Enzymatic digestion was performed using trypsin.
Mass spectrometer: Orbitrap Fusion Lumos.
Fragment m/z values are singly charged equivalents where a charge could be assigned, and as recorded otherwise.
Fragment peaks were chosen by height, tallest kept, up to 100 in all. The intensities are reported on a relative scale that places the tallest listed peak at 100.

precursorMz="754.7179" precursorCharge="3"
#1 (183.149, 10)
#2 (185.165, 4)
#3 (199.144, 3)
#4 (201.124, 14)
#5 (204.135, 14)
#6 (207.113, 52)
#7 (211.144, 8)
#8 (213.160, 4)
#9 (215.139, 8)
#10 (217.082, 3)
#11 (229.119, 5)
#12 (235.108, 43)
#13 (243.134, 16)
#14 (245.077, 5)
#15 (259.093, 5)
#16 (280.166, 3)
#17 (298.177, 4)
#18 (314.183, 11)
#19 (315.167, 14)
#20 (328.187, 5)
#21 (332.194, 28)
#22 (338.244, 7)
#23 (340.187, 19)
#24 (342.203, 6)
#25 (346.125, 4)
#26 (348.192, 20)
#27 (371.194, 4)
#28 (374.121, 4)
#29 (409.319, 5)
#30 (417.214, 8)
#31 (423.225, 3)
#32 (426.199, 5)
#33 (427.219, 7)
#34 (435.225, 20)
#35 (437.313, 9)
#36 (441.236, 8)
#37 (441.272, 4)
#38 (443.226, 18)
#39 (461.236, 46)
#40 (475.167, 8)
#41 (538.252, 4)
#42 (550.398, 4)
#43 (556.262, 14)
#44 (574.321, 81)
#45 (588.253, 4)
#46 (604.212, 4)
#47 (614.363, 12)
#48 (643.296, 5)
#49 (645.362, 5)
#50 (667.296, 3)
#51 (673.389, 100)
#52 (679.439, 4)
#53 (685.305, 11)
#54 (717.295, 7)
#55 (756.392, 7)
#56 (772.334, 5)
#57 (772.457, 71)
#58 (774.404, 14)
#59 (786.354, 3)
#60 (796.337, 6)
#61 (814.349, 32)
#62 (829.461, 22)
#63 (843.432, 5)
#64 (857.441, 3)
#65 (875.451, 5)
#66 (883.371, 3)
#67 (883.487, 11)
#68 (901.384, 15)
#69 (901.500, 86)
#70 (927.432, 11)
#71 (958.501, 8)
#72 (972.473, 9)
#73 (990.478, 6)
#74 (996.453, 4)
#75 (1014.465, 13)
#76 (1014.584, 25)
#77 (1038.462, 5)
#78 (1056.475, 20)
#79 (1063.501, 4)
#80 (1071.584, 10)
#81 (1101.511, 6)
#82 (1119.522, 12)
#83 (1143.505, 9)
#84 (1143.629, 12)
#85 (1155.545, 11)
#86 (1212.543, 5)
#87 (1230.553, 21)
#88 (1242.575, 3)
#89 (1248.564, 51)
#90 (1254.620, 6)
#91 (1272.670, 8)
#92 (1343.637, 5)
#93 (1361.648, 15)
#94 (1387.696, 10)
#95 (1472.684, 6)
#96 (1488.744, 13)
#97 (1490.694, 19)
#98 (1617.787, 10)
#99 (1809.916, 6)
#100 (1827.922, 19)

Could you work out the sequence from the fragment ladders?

Converting the precursor at m/z 754.7179 (3+) to neutral mass gives 2261.132 Da.

y series, C-terminal end first, starting from the mass of water plus a proton (19.018):
y2 204.135: +185.117 = a gap that fits G + K (order open)
y3 332.194: +128.059 = Q
y4 461.236: +129.042 = E
y5 574.321: +113.085 = L/I
y6 673.389: +99.068 = V
y7 772.457: +99.068 = V
y8 901.500: +129.043 = E
y9 1014.584: +113.084 = L/I
y10 1143.629: +129.045 = E
y11 1272.670: +129.041 = E
y12 1387.696: +115.026 = D
y13 1488.744: +101.048 = T
y14 1617.787: +129.043 = E
y16 1827.922: +210.135 = a gap that fits L/I + P (order open)
Delta mass, final y ion to intact peptide (MH+): 434.22 = an unread stretch

b ladder as read from the N-terminus, with a proton (1.007) as the base:
b2 235.108: +234.101 = a gap that fits A + Y, or F + S, or H + P (order open)
b3 348.192: +113.084 = L/I
b4 435.225: +87.033 = S
b6 645.362: +210.137 = a gap that fits L/I + P (order open)
b7 774.404: +129.042 = E
b8 875.451: +101.047 = T
b9 990.478: +115.027 = D
b10 1119.522: +129.044 = E
b11 1248.564: +129.042 = E
b12 1361.648: +113.084 = L/I
b13 1490.694: +129.046 = E

So far the sequence reads (234.101 Da)LS(210.137 Da)ETDEELEVVLEQ(185.117 Da), with masses in place of the unread parts. Mass does not tell L from I, so L stands for either.

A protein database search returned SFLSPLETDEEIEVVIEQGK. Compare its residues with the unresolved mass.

234.101: SF, 234.100 by calculation
210.137: PL, 210.137 by calculation
185.117: GK, 185.116 by calculation
Total: 2261.131 Da calculated, 2261.132 Da from the precursor.

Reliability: almost certain, 99%
Assignments:
183.15 → internal PL-CO
185.17 → internal VI-CO
199.14 → internal VV
201.12 → internal LS
204.14 → y2
207.11 → a2
211.14 → internal PL
213.16 → internal VI
215.14 → internal LE-CO
217.08 → internal TD
229.12 → internal EV
235.11 → b2
243.13 → internal LE
245.08 → internal DE
259.09 → internal EE
280.17 → internal LSP-H2O
298.18 → internal LSP
314.18 → y3-H2O
315.17 → y3-NH3
328.19 → internal EVV
332.19 → y3
340.19 → internal PLE
342.20 → internal IEV
346.13 → internal ETD
348.19 → b3
371.19 → internal IEQ
374.12 → internal DEE
417.21 → b4-H2O
427.22 → internal SPLE
435.23 → b4
441.24 → internal PLET
441.27 → internal IEVV
443.23 → y4-H2O
461.24 → y4
475.17 → internal ETDE
556.26 → internal PLETD
574.32 → y5
645.36 → b6
673.39 → y6
685.31 → internal PLETDE
756.39 → b7-H2O
772.46 → y7
774.40 → b7
857.44 → b8-H2O
875.45 → b8
883.49 → y8-H2O
901.50 → y8
972.47 → b9-H2O
990.48 → b9
1014.58 → y9
1101.51 → b10-H2O
1119.52 → b10
1143.63 → y10
1230.55 → b11-H2O
1248.56 → b11
1272.67 → y11
1343.64 → b12-H2O
1361.65 → b12
1387.70 → y12
1472.68 → b13-H2O
1488.74 → y13
1490.69 → b13
1617.79 → y14
1809.92 → y16-H2O
1827.92 → y16